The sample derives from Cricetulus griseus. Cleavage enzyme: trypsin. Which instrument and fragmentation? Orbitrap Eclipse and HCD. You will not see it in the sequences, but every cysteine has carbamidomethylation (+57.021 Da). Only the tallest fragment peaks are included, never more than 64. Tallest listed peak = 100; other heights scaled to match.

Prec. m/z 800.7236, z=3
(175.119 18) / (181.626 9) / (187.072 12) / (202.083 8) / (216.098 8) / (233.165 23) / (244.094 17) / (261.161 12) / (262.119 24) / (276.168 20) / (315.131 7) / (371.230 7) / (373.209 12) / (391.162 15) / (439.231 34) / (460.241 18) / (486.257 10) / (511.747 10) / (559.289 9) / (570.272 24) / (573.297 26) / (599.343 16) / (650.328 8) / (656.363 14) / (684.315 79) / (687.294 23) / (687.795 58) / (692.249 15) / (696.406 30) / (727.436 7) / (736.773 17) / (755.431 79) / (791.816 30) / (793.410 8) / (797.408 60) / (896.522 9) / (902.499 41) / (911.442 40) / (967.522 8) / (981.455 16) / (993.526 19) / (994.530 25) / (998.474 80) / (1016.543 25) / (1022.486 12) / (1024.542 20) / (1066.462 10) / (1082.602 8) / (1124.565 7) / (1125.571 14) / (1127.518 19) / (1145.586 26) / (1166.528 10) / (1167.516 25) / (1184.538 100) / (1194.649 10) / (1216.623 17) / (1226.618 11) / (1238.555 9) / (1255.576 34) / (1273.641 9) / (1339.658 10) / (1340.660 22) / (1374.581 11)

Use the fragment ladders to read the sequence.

Precursor (3+) at m/z 800.7236: neutral mass 2399.149 Da.

y series, reading in from the C-terminus, initial value water plus a proton (19.018):
y1 175.119: +156.101 = R
y2 276.168: +101.049 = T
y3 439.231: +163.063 = Y
y4 570.272: +131.041 = M
y5 684.315: +114.043 = N
y7 911.442: +227.127 = tentatively A + R, or L/I + N, or Q + V, order unknown
y8 998.474: +87.032 = S
y9 1127.518: +129.044 = E
y10 1184.538: +57.020 = G
y11 1255.576: +71.038 = A
The gap from the last y ion to the whole peptide (MH+) is 1144.58, which corresponds to a gap (residues unknown)

b ladder from the N-terminus, baseline proton = 1.007:
b 371.230: +370.223 = a gap (residues unknown)
b 486.257: +115.027 = D
b 599.343: +113.086 = L/I
b 656.363: +57.020 = G
b 755.431: +99.068 = V
b 902.499: +147.068 = F
b 1016.543: +114.044 = N
b 1145.586: +129.043 = E
b 1216.623: +71.037 = A
b 1273.641: +57.018 = G

These steps get as far as [370.223]DLGVFNEAGES[227.127]NMYTR, leaving the gaps open. L = Leu or Ile.

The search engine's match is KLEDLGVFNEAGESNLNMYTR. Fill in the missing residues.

370.223: KLE, 370.222 by calculation
227.127: NL, 227.127 by calculation
Total: 2399.143 Da calculated, 2399.149 Da from the precursor.

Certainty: firm, 99%
Annotated peaks: y(1) 175.12, internal GE 187.07, internal SN 202.08, internal NE-CO 216.10, internal NE 244.09, internal FN 262.12, y(2) 276.17, internal NEA 315.13, b(3) 371.23, internal FNE 391.16, y(3) 439.23, b(4) 486.26, y(4) 570.27, b(10)++ 573.30, b(5) 599.34, b(6) 656.36, y(5) 684.32, a(7) 727.44, b(7) 755.43, b(8) 902.50, y(7) 911.44, y(8) 998.47, b(9) 1016.54, y(9) 1127.52, b(10) 1145.59, y(10)-H2O 1166.53, y(10)-NH3 1167.52, y(10) 1184.54, b(11) 1216.62, y(11)-NH3 1238.56, y(11) 1255.58, b(12) 1273.64
Probably co-isolated: AAQHELPASEGEVWSLPVPVER (3+, m/z 801.08): b(6) 650.33, y(6) 696.41, y(8) 896.52, y(9) 1082.60